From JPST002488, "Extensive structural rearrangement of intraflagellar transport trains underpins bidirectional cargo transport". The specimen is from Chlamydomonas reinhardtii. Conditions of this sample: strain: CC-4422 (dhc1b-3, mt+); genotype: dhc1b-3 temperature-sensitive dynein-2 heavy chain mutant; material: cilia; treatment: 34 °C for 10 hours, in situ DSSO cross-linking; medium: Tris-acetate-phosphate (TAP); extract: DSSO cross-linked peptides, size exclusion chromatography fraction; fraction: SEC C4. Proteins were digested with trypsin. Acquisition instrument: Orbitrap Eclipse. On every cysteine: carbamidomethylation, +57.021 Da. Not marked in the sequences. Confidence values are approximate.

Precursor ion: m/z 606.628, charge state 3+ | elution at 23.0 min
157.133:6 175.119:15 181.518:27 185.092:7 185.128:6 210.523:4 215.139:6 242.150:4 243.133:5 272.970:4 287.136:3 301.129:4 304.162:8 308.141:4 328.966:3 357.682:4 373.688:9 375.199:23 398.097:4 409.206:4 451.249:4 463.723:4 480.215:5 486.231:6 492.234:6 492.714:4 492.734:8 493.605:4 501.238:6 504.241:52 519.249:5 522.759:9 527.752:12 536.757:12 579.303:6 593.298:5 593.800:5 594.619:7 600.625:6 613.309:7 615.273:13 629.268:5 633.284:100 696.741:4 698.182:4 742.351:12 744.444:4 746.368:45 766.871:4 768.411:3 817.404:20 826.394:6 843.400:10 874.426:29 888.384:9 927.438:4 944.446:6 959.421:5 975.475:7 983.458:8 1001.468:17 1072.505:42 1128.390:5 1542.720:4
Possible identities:
#1 IAQHYETTGALEEAER: 99%
Mods: none
Formula: C77H120N22O29
Share of listed intensity explained: 77%
Organism: Chlamydomonas reinhardtii
Observed mass: 1816.862 Da
Order taken from the database: I1-A2, Q3-Y5
Peaks accounted for:
157.133 6 a2
175.119 15 y1
181.518 27 n/a
185.092 7 n/a
185.128 6 b2
210.523 4 n/a
215.139 6 LE-CO internal
242.150 4 GAL internal
243.133 5 LE internal
272.970 4 n/a
287.136 3 y2-NH3
301.129 4 HY internal
304.162 8 y2
308.141 4 y5-H2O++
328.966 3 n/a
357.682 4 n/a
373.688 9 y6++
375.199 23 y3
398.097 4 n/a
409.206 4 y7++
451.249 4 n/a
463.723 4 b8-H2O++
480.215 5 n/a
486.231 6 y4-H2O
492.234 6 b9-H2O++
492.714 4 n/a
492.734 8 n/a
493.605 4 n/a
501.238 6 b9++
504.241 52 y4
519.249 5 n/a
522.759 9 n/a
527.752 12 b10-H2O++
536.757 12 b10++
579.303 6 n/a
593.298 5 b11++
593.800 5 b11++ isotope
594.619 7 n/a
600.625 6 precursor-H2O+++
613.309 7 b5
615.273 13 y5-H2O
629.268 5 n/a
633.284 100 y5
696.741 4 n/a
698.182 4 n/a
742.351 12 b6
744.444 4 n/a
746.368 45 y6
766.871 4 n/a
768.411 3 n/a
817.404 20 y7
826.394 6 n/a
843.400 10 b7
874.426 29 y8
888.384 9 n/a
927.438 4 n/a
944.446 6 b8
959.421 5 n/a
975.475 7 y9
983.458 8 b9-H2O
1001.468 17 b9
1072.505 42 b10
1128.390 5 n/a
1542.720 4 n/a